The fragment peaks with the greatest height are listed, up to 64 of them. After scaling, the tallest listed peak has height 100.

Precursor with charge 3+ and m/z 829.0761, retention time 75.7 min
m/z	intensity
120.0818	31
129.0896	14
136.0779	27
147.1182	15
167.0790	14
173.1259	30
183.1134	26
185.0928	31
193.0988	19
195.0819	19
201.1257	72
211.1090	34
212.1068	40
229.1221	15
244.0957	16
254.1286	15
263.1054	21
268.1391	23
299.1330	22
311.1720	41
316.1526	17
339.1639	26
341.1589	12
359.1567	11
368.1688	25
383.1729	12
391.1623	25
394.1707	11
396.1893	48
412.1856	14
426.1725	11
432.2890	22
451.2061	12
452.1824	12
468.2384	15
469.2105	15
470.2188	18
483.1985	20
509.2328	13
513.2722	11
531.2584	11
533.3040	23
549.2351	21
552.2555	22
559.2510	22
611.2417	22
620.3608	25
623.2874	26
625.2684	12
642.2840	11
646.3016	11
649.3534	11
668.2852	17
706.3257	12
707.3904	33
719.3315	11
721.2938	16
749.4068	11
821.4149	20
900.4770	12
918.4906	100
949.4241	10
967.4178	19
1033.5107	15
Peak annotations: y4 at 432.2890, y6 at 620.3608, y7 at 707.3904, y9 at 918.4906, y10 at 1033.5107, b2 at 229.1221, b9 at 967.4178, y9-H2O at 900.4770, b2-H2O at 211.1090, b4-H2O at 339.1639, b5-H2O at 396.1893, b6-H2O at 559.2510, b7-H2O at 706.3257, a2 at 201.1257, internal PNS at 299.1330, internal TVD at 316.1526, internal FDQ at 391.1623, imm(F) at 120.0818, imm(Y) at 136.0779
Matches:
1. EVGAGYFDQIATTVDPNSSTTALK (fairly confident, 90%)
PTMs: none
Chemical formula: C108H169N27O40
Calculated mass: 2484.2020 Da
Bonds covered: 7 of 23
Organism: Corynebacterium glutamicum
Observed mass: 2484.206 Da
Residues the ladder does not order: E1-V2, G3-Q9, I10-V14, P16-N17, S19-T20, T21-K24

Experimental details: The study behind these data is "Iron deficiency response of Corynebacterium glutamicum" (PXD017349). Sample organism: Corynebacterium glutamicum ATCC 13032. The sample: strain: ATCC 13032; genotype: wild type; material: cells; medium: glucose minimal medium; time: late exponential phase; treatment: regular iron; dose: 36 µM iron. Proteolysis was carried out with trypsin. Mass spectrometer: TripleTOF 6600.